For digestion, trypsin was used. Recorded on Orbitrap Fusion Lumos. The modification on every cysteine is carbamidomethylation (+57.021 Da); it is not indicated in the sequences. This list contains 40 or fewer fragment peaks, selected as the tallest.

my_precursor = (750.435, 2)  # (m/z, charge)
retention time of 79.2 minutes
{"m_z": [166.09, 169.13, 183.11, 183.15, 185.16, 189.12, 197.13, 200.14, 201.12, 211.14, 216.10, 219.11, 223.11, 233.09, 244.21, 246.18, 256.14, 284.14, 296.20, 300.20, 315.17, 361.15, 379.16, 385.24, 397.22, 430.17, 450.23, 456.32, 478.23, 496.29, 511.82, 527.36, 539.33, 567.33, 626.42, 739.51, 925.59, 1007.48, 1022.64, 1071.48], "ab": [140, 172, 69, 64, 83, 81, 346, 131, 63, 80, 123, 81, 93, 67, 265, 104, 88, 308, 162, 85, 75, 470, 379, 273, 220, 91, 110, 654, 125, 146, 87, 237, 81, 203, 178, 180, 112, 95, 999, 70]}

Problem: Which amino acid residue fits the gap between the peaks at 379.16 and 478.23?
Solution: A difference of 99.07 is observed; it matches valine (V), residue mass 99.07.

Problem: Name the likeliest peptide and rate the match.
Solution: YSQVPWIVAPIVK
Est. probability: 99%
Other candidates: nothing close

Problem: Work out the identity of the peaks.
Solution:
- 169.13: internal VP-CO
- 183.15: internal PI-CO
- 197.13: internal VP
- 211.14: internal PI
- 216.10: internal SQ
- 223.11: a2+
- 233.09: b2-H2O+
- 246.18: y2+
- 256.14: internal PW-CO
- 284.14: internal PW
- 315.17: internal SQV
- 361.15: b3-H2O+
- 379.16: b3+
- 397.22: internal PWI
- 450.23: a4+
- 456.32: y4+
- 478.23: b4+
- 496.29: internal VPWI
- 511.82: y9++
- 527.36: y5+
- 567.33: internal PWIVA
- 626.42: y6+
- 739.51: y7+
- 925.59: y8+
- 1022.64: y9+

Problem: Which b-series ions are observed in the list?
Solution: b3 and b4.

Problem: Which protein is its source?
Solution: Non-canonical E2 ubiquitin-conjugating enzyme C-terminal domain-containing protein (EHI_039040, C4LZS5), residues 425 to 437.

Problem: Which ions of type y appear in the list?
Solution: y2, y4, y5, y6, y7, y8 and y9.